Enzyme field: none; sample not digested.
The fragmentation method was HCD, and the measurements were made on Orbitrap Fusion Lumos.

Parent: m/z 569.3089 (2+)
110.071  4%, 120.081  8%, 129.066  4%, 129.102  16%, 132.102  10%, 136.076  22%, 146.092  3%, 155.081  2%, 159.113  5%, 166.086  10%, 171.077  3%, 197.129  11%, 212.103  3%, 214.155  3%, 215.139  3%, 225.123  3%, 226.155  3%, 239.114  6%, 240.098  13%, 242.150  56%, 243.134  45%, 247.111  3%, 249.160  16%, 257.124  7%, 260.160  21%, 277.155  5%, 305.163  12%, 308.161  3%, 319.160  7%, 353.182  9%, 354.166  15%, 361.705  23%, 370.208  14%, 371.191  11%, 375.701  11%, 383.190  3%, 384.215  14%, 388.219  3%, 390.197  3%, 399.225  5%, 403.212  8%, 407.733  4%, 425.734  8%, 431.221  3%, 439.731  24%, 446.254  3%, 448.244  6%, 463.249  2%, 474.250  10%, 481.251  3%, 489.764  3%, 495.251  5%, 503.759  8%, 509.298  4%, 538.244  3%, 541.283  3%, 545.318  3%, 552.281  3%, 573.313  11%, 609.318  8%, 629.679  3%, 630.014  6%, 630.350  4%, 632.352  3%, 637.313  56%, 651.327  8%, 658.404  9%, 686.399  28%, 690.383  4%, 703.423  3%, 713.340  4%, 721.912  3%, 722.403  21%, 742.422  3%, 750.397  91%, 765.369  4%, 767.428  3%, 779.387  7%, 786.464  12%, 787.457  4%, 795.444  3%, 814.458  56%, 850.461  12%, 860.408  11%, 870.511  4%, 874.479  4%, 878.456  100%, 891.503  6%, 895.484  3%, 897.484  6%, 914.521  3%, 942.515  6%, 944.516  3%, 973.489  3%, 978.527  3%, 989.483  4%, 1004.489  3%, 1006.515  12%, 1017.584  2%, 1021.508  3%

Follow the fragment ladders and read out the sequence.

A precursor at m/z 569.3089 with charge 2+ means a neutral mass of 1136.603 Da.

Reading from the C-terminal end, the y series starts at water plus a proton (19.018):
y1 132.102: +113.084 = L/I
y2 260.160: +128.058 = Q
y3 388.219: +128.059 = Q
y ion 891.503: +503.284 = an open gap
What is left from the last y ion to MH+: 246.11 = a gap that could be M(+15.99) + V

b ladder, starting at 1.007 for a proton, read from the N-terminus:
b2 247.111: +246.104 = a gap that could be M(+15.99) + V
b3 403.212: +156.101 = R
b4 474.250: +71.038 = A
b5 637.313: +163.063 = Y
b6 750.397: +113.084 = L/I
b7 878.456: +128.059 = Q
b8 1006.515: +128.059 = Q
Between the last b ion and the whole peptide (MH+ - H2O): 113.08 = L/I

Combined: [246.104]RAYLQQL. These steps give only the mass of each gap. Mass does not tell L from I, so L stands for either.

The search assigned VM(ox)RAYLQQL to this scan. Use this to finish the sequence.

246.104: VM(ox), 246.104 by calculation
Whole peptide: calculated 1136.601 Da, measured 1136.603.

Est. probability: 99%
Annotation:
y1: 132.102
y2: 260.160
y3: 388.219
y7: 891.503
y7(2+): 446.254
b2: 247.111
b3: 403.212
b4: 474.250
b5: 637.313
b5(2+): 319.160
b6: 750.397
b6(2+): 375.701
b7: 878.456
b7(2+): 439.731
b8: 1006.515
b8(2+): 503.759
y2-H2O: 242.150
y2-NH3: 243.134
y3-H2O: 370.208
y3-NH3: 371.191
y7-NH3: 874.479
y8-NH3: 1021.508
b5-CH4SO: 573.313
b6-CH4SO: 686.399
b7-CH4SO: 814.458
b7-NH3(2+): 431.221
b8-CH4SO: 942.515
b8-NH3: 989.483
b8-NH3(2+): 495.251
a5: 609.318
a6: 722.403
a7: 850.461
internal-YL-CO: 249.160
internal-QQ: 257.124
internal-YL: 277.155
internal-M(ox)RAY: 538.244
immonium Y: 136.076